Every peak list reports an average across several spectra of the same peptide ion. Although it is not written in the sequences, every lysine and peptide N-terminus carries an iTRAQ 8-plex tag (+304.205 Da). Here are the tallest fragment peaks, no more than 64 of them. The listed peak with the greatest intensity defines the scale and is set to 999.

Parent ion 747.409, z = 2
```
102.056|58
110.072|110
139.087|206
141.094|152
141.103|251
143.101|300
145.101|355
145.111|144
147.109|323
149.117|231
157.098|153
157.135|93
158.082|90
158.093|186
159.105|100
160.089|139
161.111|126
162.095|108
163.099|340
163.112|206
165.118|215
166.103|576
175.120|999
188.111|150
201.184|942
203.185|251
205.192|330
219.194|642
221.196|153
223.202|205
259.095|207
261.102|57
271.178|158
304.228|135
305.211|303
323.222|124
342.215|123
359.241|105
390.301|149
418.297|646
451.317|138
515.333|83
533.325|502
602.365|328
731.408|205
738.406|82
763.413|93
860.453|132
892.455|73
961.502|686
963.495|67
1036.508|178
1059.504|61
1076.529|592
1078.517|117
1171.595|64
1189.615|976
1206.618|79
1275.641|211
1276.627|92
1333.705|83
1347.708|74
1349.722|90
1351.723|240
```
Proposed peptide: LDTEESGVALR
Conf.: near certain, 99%
Also possible: -
Modified residues: only the fixed ones
Formula: C56[13C]7H108N17[15N]O23
Calculated mass: 1492.8040 Da
Protein match: RNA polymerase-associated protein RapA (rapA, P60240)
Protein positions: 88-98
Protein's organism: Escherichia coli
Residues whose order the peaks leave open: none
Explained peaks: y1 (175.120), y9 (961.502), b1 (418.297), y10 (1076.529), b2 (533.325), y6 (602.365), whole tag (305.211), y7 (731.408), y1-NH3 (158.093), b7 (1036.508), y2-NH3 (271.178), a1 (390.301), y8 (860.453), y3-NH3 (342.215), y3 (359.241), b4 (763.413), y5 (515.333), prec-H2O++ (738.406), b9 (1206.618), b5 (892.455), y10-NH3 (1059.504), Imm-E (102.056)

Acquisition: Sample species: Escherichia coli. Ions fragmented via HCD.